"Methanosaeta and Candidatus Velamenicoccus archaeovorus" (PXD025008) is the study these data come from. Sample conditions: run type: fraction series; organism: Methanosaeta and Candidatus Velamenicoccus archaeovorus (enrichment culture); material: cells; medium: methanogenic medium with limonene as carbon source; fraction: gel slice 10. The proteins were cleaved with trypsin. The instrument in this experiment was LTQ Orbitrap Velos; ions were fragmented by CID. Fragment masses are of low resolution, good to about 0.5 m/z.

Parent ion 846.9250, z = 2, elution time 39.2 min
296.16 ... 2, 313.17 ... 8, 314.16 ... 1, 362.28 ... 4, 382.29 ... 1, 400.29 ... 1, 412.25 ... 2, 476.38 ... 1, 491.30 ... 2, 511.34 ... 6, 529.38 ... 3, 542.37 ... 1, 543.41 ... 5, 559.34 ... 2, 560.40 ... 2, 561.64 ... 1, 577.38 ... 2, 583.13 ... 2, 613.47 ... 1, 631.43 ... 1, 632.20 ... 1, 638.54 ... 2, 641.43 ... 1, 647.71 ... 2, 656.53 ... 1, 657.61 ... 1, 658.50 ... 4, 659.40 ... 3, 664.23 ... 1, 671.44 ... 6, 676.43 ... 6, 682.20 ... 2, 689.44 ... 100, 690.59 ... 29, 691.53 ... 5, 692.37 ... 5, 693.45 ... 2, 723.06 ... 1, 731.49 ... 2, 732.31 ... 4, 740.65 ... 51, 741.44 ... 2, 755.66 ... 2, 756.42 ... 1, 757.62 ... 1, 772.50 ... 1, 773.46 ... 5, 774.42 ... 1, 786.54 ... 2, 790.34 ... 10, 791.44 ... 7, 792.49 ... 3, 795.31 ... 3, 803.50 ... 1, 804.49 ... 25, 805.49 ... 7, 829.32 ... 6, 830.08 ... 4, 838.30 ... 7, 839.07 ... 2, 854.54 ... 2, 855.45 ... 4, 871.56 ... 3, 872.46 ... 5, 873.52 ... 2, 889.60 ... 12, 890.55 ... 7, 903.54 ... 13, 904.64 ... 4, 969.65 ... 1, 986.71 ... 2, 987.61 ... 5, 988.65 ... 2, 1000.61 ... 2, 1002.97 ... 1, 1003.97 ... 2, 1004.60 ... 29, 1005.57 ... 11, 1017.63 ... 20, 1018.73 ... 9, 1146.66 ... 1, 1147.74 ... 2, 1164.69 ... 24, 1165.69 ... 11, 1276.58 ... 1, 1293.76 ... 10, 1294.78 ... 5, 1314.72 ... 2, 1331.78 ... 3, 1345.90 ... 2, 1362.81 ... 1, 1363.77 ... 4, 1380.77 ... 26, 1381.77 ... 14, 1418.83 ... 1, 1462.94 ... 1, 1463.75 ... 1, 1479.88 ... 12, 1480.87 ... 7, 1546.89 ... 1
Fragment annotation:
362.28,y3+ +SKK
491.30,y4+ +E
689.44,y6+ +PT
804.49,y7+ +D
903.54,y8+ +V
1017.63,y9+ +N
1164.69,y10+ +F
1293.76,y11+ +E
1380.77,y12+ +S
1479.88,y13+ +V
740.65,y13++
313.17,b3+ +NVV
529.38,b5+ +SE
676.43,b6+ +F
889.60,b8+ +NV
1004.60,b9+ +D
1331.78,b12+ +PTE
671.44,y6-H2O+
786.54,y7-H2O+
1363.77,y12-NH3+
511.34,b5-H2O+
658.50,b6-H2O+
773.46,b7-NH3+
871.56,b8-H2O+
872.46,b8-NH3+
987.61,b9-NH3+
790.34,b7+ or y14++
690.59,y6+ isotope
774.42,b7-NH3+ isotope
805.49,y7+ isotope
873.52,b8-NH3+ isotope
890.55,b8+ isotope
904.64,y8+ isotope
988.65,b9-NH3+ isotope
1005.57,b9+ isotope
1018.73,y9+ isotope
1165.69,y10+ isotope
1294.78,y11+ isotope
1381.77,y12+ isotope
1480.87,y13+ isotope
Candidate sequences: {"NVVSEFNVDPTESKK": "almost certain, 99%"}
PTMs: none
Calculated mass: 1691.8366 Da
Intensity explained: 79%
Bond coverage: 10 of 14
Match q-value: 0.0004
Observed mass: 1691.835 Da
Order taken from the database: N1-V2, P10-T11, S13-K15